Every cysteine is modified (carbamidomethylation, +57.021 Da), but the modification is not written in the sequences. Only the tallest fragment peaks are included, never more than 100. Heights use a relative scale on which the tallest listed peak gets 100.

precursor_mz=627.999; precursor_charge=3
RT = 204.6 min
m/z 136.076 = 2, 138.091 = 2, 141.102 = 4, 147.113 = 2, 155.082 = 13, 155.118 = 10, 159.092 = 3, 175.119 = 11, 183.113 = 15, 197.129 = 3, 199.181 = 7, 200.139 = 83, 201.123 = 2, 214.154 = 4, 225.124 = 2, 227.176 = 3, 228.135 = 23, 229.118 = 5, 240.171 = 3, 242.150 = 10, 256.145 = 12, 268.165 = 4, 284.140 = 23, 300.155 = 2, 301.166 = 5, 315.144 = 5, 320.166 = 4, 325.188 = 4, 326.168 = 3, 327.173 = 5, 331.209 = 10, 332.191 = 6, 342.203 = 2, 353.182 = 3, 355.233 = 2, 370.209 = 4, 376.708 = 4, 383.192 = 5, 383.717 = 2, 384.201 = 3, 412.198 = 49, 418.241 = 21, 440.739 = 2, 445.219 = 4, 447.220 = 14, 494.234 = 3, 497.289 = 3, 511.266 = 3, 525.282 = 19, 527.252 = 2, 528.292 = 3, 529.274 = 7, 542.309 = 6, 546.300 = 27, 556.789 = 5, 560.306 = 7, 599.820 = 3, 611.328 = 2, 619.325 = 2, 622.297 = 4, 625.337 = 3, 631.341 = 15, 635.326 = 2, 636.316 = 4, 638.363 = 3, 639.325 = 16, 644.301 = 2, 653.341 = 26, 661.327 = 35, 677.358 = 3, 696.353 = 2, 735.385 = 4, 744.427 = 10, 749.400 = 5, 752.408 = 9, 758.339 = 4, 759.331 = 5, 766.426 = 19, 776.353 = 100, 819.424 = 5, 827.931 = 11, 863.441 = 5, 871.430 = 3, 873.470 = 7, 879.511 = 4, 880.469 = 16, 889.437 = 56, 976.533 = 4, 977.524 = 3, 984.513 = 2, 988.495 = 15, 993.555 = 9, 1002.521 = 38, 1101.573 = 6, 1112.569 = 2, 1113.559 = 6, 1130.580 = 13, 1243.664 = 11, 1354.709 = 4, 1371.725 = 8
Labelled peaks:
175.119	y1 +R
331.209	y3 +GV
418.241	y4 +S
546.300	y5 +Q
661.327	y6 +D
776.353	y7 +D
889.437	y8 +L
445.219	y8++
1002.521	y9 +L
1130.580	y10 +Q
1243.664	y11 +L
1371.725	y12 +Q
827.931	y14++ +PW
228.135	b2 +NL
325.188	b3 +P
511.266	b4 +W
639.325	b5 +Q
752.408	b6 +L
880.469	b7 +Q
993.555	b8 +L
528.292	y5-H2O
529.274	y5-NH3
644.301	y6-NH3
758.339	y7-H2O
759.331	y7-NH3
871.430	y8-H2O
984.513	y9-H2O
1112.569	y10-H2O
1113.559	y10-NH3
556.789	y10-H2O++
677.358	y12-H2O++
819.424	y14-NH3++
622.297	b5-NH3
735.385	b6-NH3
863.441	b7-NH3
976.533	b8-NH3
200.139	a2
611.328	a5
199.181	internal LL-CO
201.123	internal LD-CO
214.154	internal QL-CO
227.176	internal LL
229.118	internal LD
242.150	internal QL
256.145	internal PW-CO
284.140	internal PW
315.144	internal WQ
342.203	internal LLD
355.233	internal LQL
370.209	internal QLQ
412.198	internal PWQ
525.282	internal LPWQ
653.341	internal PWQLQ
766.426	internal PWQLQL
159.092	W immonium
What it could be:
- NLPWQLQLLDDQSGVR: confident, 99%
Molecular formula: C83H132N24O26 | Calculated mass: 1880.9745 Da | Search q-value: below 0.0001 | Precursor neutral mass: 1880.975 Da | Residues the ladder does not order: N1-L2, G14-V15

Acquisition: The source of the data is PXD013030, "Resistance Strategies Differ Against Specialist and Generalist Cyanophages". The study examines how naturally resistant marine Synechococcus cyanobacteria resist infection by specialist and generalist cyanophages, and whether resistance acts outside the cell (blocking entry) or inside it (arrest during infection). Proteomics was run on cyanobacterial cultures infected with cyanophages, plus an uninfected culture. The sample: organism: Synechococcus; treatment: cyanophage infection. The protease used was trypsin. Spectra from Q Exactive, fragmentation method HCD.